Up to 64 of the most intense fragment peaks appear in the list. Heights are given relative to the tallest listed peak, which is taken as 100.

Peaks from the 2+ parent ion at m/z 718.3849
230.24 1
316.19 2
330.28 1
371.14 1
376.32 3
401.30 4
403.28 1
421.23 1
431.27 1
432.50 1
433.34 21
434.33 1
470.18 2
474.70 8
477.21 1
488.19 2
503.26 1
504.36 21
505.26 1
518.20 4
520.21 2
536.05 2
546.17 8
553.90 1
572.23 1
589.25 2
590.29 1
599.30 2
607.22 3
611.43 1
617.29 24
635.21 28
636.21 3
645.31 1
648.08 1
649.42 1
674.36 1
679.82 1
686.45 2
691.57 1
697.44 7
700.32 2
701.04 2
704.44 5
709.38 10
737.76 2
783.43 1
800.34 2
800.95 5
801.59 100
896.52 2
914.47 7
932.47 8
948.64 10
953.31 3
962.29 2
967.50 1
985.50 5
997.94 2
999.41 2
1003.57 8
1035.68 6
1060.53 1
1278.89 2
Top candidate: VDDASFPSLAGK(+229.16)
Certainty: 99%
Modified residues: a TMT 6/10/11-plex tag on K12; Elemental formula: C61[13C]4H103N14[15N]O21; Calculated monoisotopic mass: 1434.7557 Da; Error: -0.3 ppm; Intensity explained: 76%; Backbone bonds with an ion: 6 of 11; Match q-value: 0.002; Source protein: Hyaluronan/mRNA-binding protein domain-containing protein (PAPYR_10430, A0ABQ8U5Z8); Organism: Paratrimastix pyriformis; Order not shown by the fragments: V1-A4, P7-L9
Peak labels: 376.32 -> y1 +K(+229.16), 433.34 -> y2 +G, 504.36 -> y3 +A, 801.59 -> y6 +PSL, 948.64 -> y7 +F, 474.70 -> y7^2, 1035.68 -> y8 +S, 518.20 -> y8^2, 488.19 -> b5, 635.21 -> b6 +F, 932.47 -> b9 +PSL, 1003.57 -> b10 +A, 470.18 -> b5-H2O, 617.29 -> b6-H2O, 914.47 -> b9-H2O, 985.50 -> b10-H2O, 607.22 -> a6, 709.38 -> precursor-H2O^2, 434.33 -> y2 M+1, 505.26 -> y3 M+1, 636.21 -> b6 M+1

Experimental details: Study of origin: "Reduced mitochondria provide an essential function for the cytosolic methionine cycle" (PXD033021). The sample is from Paratrimastix pyriformis. The sample was digested using trypsin. MS2 spectra: CID, acquired on Orbitrap Fusion. MS2 resolution: low (0.5 m/z tolerance).